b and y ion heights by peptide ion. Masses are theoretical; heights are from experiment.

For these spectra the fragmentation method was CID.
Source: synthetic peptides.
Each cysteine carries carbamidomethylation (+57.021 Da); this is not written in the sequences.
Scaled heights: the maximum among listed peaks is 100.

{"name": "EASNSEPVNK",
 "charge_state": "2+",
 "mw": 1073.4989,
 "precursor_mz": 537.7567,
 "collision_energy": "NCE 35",
 "m_z": [201.087, 261.156, 288.119, 337.179, 360.224, 394.201, 402.162, 437.717, 457.277, 473.235, 489.194, 586.320, 618.237, 673.352, 715.289, 787.394, 814.358, 874.427, 928.401, 945.464],
 "rel": [5, 17, 2, 1, 5, 6, 8, 18, 100, 20, 17, 25, 8, 21, 6, 5, 4, 10, 14, 5],
 "ion": ["b2", "y2", "b3", "y6++", "y3", "y7++", "b4", "y8++", "y4", "y9++", "b5", "y5", "b6", "y6", "b7", "y7", "b8", "y8", "b9", "y9"]}

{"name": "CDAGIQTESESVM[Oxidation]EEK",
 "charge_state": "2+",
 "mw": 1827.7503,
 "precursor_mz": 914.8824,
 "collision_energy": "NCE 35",
 "m_z": [276.065, 276.155, 347.102, 404.123, 405.198, 477.708, 517.208, 542.229, 552.233, 645.266, 651.302, 713.324, 738.334, 741.835, 746.314, 777.354, 867.376, 875.356, 954.408, 962.388, 1083.451, 1091.431, 1178.463, 1184.499, 1277.531, 1312.557, 1424.567, 1482.663, 1553.609, 1553.700, 1668.727, 1682.652],
 "rel": [5, 5, 22, 21, 2, 3, 24, 9, 55, 29, 32, 11, 42, 12, 10, 30, 30, 12, 81, 7, 31, 10, 9, 97, 14, 100, 7, 15, 14, 14, 3, 9],
 "ion": ["b2", "y2", "b3", "b4", "y3", "y8++", "b5", "y9++", "y4", "b6", "y5", "y12++", "y6", "y13++", "b7", "y14++", "y7", "b8", "y8", "b9", "y9", "b10", "b11", "y10", "b12", "y11", "b13", "y13", "b14", "y14", "y15", "b15"]}

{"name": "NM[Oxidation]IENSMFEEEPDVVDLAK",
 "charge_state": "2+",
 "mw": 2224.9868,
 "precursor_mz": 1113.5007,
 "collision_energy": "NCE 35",
 "m_z": [331.234, 375.170, 446.261, 493.264, 504.212, 545.329, 618.255, 644.398, 705.287, 759.425, 761.361, 836.328, 856.477, 861.898, 926.419, 982.961, 983.396, 985.520, 1114.563, 1241.481, 1243.605, 1370.524, 1390.674, 1467.577, 1521.714, 1582.604, 1608.746, 1681.672, 1722.789, 1780.740, 1851.832, 1895.767, 1964.916],
 "rel": [2, 5, 14, 1, 5, 14, 5, 8, 7, 2, 1, 7, 100, 1, 1, 8, 12, 46, 1, 16, 41, 38, 47, 1, 19, 2, 13, 7, 13, 7, 9, 3, 5],
 "ion": ["y3", "b3", "y4", "y9++", "b4", "y5", "b5", "y6", "b6", "y7", "y13++", "b7", "y8", "y15++", "y16++", "y17++", "b8", "y9", "y10", "b10", "y11", "b11", "y12", "b12", "y13", "b13", "y14", "b14", "y15", "b15", "y16", "b16", "y17"]}

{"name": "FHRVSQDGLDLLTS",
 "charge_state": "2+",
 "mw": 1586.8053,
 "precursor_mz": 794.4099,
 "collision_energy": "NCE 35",
 "m_z": [285.135, 320.182, 433.266, 435.714, 441.236, 464.225, 520.767, 540.304, 548.293, 578.281, 627.336, 634.823, 652.346, 661.377, 691.365, 718.398, 720.876, 741.889, 755.395, 833.425, 870.422, 927.443, 961.484, 1040.527, 1048.516, 1147.584, 1155.554, 1268.638, 1303.685, 1381.722, 1440.744, 1482.770],
 "rel": [2, 1, 1, 1, 2, 1, 2, 2, 1, 20, 3, 48, 1, 3, 100, 2, 4, 75, 4, 1, 10, 1, 1, 5, 1, 1, 8, 5, 2, 2, 1, 1],
 "ion": ["b2", "y3", "y4", "b7++", "b3", "b8++", "b9++", "b4", "y5", "b10++", "b5", "b11++", "y12++", "y6", "b12++", "y7", "y13++", "b13++", "b6", "y8", "b7", "b8", "y9", "b9", "y10", "y11", "b10", "b11", "y12", "b12", "y13", "b13"]}

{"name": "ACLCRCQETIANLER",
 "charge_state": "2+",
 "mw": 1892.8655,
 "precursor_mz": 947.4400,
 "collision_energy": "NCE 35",
 "m_z": [304.162, 345.159, 417.246, 473.254, 475.194, 505.190, 531.289, 537.283, 539.715, 590.239, 602.326, 617.298, 646.781, 661.291, 682.299, 695.349, 715.410, 739.321, 775.364, 795.863, 816.457, 821.322, 831.906, 860.384, 911.922, 945.500, 949.380, 1073.559, 1078.423, 1179.470, 1233.589, 1292.554, 1363.592, 1389.690, 1477.635, 1549.721, 1590.719, 1719.761],
 "rel": [5, 6, 11, 1, 1, 4, 21, 2, 3, 8, 45, 3, 4, 21, 4, 16, 28, 4, 9, 6, 100, 12, 14, 3, 10, 1, 2, 26, 75, 18, 57, 37, 30, 1, 20, 1, 9, 60],
 "ion": ["y2", "b3", "y3", "y8++", "b7++", "b4", "y4", "y9++", "b8++", "b9++", "y5", "y10++", "b10++", "b5", "b11++", "y11++", "y6", "b12++", "y12++", "b13++", "y7", "b6", "y13++", "b14++", "y14++", "y8", "b7", "y9", "b8", "b9", "y10", "b10", "b11", "y11", "b12", "y12", "b13", "b14"]}

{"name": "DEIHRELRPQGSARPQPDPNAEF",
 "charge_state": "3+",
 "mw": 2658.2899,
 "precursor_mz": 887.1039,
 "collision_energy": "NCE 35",
 "m_z": [295.129, 326.164, 358.161, 366.166, 390.685, 447.227, 480.209, 495.220, 525.278, 573.804, 577.262, 621.299, 637.834, 651.321, 664.815, 666.344, 692.289, 693.326, 745.379, 757.355, 780.363, 789.341, 805.882, 823.430, 871.956, 893.448, 917.400, 935.985, 940.474, 984.512, 1004.995, 1014.453, 1042.025, 1049.549, 1083.046, 1090.551, 1146.601, 1170.554, 1208.117, 1241.591, 1247.613, 1272.639, 1274.660, 1328.623, 1331.682, 1385.644, 1418.714, 1489.751, 1513.703, 1610.756],
 "rel": [1, 1, 1, 1, 1, 1, 1, 2, 4, 1, 32, 1, 1, 10, 1, 2, 1, 1, 2, 2, 22, 7, 27, 8, 1, 1, 1, 2, 32, 20, 2, 3, 100, 1, 1, 1, 1, 1, 1, 1, 1, 1, 1, 1, 1, 1, 1, 1, 1, 2],
 "ion": ["y2", "b5++", "b3", "y3", "b6++", "b7++", "y4", "b4", "b8++", "b9++", "y5", "y11++", "b10++", "b5", "y12++", "b11++", "y6", "y13++", "b13++", "y14++", "b6", "y7", "y15++", "b14++", "b15++", "b7", "y8", "b16++", "y17++", "b17++", "y18++", "y9", "b18++", "b8", "y19++", "b19++", "b9", "y10", "y21++", "y11", "b22++", "y22++", "b10", "y12", "b11", "y13", "b12", "b13", "y14", "y15"]}

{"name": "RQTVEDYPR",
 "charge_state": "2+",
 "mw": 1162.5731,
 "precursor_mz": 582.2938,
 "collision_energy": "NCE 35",
 "m_z": [175.119, 243.145, 272.172, 275.635, 285.167, 340.156, 365.180, 386.215, 435.235, 440.214, 485.283, 495.238, 550.262, 614.326, 679.305, 729.353, 778.373, 879.421, 892.416, 989.469, 1007.479],
 "rel": [5, 1, 3, 1, 1, 1, 1, 1, 88, 1, 1, 1, 9, 9, 1, 100, 1, 2, 9, 2, 5],
 "ion": ["y1", "b4++", "y2", "y4++", "b2", "y5++", "b6++", "b3", "y3", "y7++", "b4", "b8++", "y4", "b5", "y5", "b6", "y6", "y7", "b7", "b8", "y8"]}

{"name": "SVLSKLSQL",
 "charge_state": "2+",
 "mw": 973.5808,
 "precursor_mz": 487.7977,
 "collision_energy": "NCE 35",
 "m_z": [187.108, 258.163, 260.160, 300.192, 338.205, 347.193, 358.221, 387.224, 394.747, 422.250, 444.282, 460.277, 515.319, 588.372, 628.403, 675.404, 715.435, 788.488, 843.493],
 "rel": [31, 1, 7, 12, 1, 7, 10, 7, 27, 36, 11, 22, 11, 8, 10, 32, 12, 100, 18],
 "ion": ["b2", "b5++", "y2", "b3", "y6++", "y3", "b7++", "b4", "y7++", "b8++", "y8++", "y4", "b5", "y5", "b6", "y6", "b7", "y7", "b8"]}

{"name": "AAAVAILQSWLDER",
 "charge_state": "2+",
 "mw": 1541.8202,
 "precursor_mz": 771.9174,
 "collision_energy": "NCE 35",
 "m_z": [304.162, 313.187, 384.224, 419.188, 467.225, 497.308, 523.767, 532.273, 580.309, 610.392, 615.828, 665.362, 700.880, 718.352, 736.399, 738.451, 805.384, 825.483, 933.442, 1011.562, 1046.526, 1124.646, 1159.611, 1230.648, 1239.673, 1329.716, 1368.716, 1400.753, 1471.790],
 "rel": [20, 7, 16, 33, 1, 38, 1, 32, 1, 50, 2, 8, 4, 47, 1, 38, 100, 25, 67, 19, 58, 39, 24, 22, 11, 1, 6, 1, 1],
 "ion": ["y2", "b4", "b5", "y3", "y7++", "b6", "y8++", "y4", "y9++", "b7", "y10++", "y11++", "y12++", "y5", "y13++", "b8", "y6", "b9", "y7", "b10", "y8", "b11", "y9", "y10", "b12", "y11", "b13", "y12", "y13"]}

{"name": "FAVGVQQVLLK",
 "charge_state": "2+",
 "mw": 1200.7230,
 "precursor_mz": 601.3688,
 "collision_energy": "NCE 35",
 "m_z": [219.113, 260.197, 300.708, 318.181, 364.737, 373.281, 375.203, 414.271, 442.782, 472.349, 474.271, 492.316, 527.835, 728.466, 730.388, 827.535, 829.457, 884.556, 942.541, 983.625, 1054.662, 1055.625],
 "rel": [16, 9, 1, 10, 1, 12, 11, 2, 1, 8, 16, 100, 3, 39, 4, 10, 7, 62, 12, 15, 1, 13],
 "ion": ["b2", "y2", "y5++", "b3", "y6++", "y3", "b4", "y7++", "y8++", "y4", "b5", "y9++", "y10++", "y6", "b7", "y7", "b8", "y8", "b9", "y9", "y10", "b10"]}

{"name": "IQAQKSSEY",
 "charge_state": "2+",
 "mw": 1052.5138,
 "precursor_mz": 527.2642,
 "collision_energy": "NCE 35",
 "m_z": [182.081, 242.150, 285.174, 311.124, 313.187, 371.174, 372.206, 398.156, 406.693, 436.727, 441.246, 470.722, 485.188, 569.341, 613.283, 656.373, 741.341, 743.405, 812.378, 872.447, 940.437],
 "rel": [6, 28, 1, 2, 6, 1, 1, 1, 1, 11, 5, 5, 2, 3, 8, 2, 11, 5, 100, 22, 2],
 "ion": ["y1", "b2", "b5++", "y2", "b3", "y6++", "b7++", "y3", "y7++", "b8++", "b4", "y8++", "y4", "b5", "y5", "b6", "y6", "b7", "y7", "b8", "y8"]}

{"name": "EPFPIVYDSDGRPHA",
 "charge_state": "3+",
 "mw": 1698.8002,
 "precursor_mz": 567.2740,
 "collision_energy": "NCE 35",
 "m_z": [227.103, 227.114, 269.148, 324.167, 370.178, 374.171, 427.691, 480.268, 509.223, 537.289, 558.757, 584.308, 615.299, 652.316, 663.826, 683.376, 688.828, 737.354, 737.360, 739.348, 785.886, 846.440, 854.375, 961.467, 1017.438, 1116.507, 1163.526, 1229.591],
 "rel": [1, 1, 3, 1, 3, 1, 12, 1, 81, 2, 27, 1, 9, 1, 100, 1, 1, 40, 40, 1, 1, 1, 1, 1, 1, 1, 1, 1],
 "ion": ["b2", "y2", "y5++", "y3", "y7++", "b3", "y8++", "y4", "y9++", "y5", "y10++", "b5", "y11++", "y6", "y12++", "b6", "b12++", "b13++", "y13++", "y7", "y14++", "b7", "y8", "b8", "y9", "y10", "b10", "y11"]}

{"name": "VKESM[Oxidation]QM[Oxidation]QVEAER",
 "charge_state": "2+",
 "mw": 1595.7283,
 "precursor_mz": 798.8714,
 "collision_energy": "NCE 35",
 "m_z": [228.171, 304.162, 357.213, 366.188, 375.199, 439.705, 444.245, 497.720, 504.241, 547.254, 577.252, 591.281, 603.310, 611.776, 685.290, 719.339, 731.368, 749.337, 866.375, 878.404, 994.433, 1006.462, 1093.502, 1153.498, 1222.544, 1240.530, 1293.581, 1369.572, 1422.624],
 "rel": [7, 14, 41, 3, 82, 2, 8, 1, 85, 2, 18, 14, 48, 7, 23, 24, 50, 100, 28, 48, 27, 42, 34, 25, 66, 92, 11, 90, 31],
 "ion": ["b2", "y2", "b3", "y6++", "y3", "y7++", "b4", "b8++", "y4", "b9++", "y9++", "b5", "y5", "b10++", "y11++", "b6", "y6", "y12++", "b7", "y7", "b8", "y8", "b9", "y9", "b10", "y10", "b11", "y11", "b12"]}

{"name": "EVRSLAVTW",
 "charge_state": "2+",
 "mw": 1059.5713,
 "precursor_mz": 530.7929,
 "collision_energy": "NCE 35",
 "m_z": [205.097, 229.118, 293.171, 306.145, 378.224, 385.219, 405.213, 428.748, 466.272, 472.251, 476.250, 585.336, 589.334, 656.373, 676.366, 755.441, 832.468, 856.489, 931.536],
 "rel": [41, 1, 1, 100, 1, 3, 9, 15, 1, 2, 5, 6, 1, 11, 2, 98, 3, 71, 1],
 "ion": ["y1", "b2", "b5++", "y2", "b7++", "b3", "y3", "b8++", "y8++", "b4", "y4", "b5", "y5", "b6", "y6", "b7", "y7", "b8", "y8"]}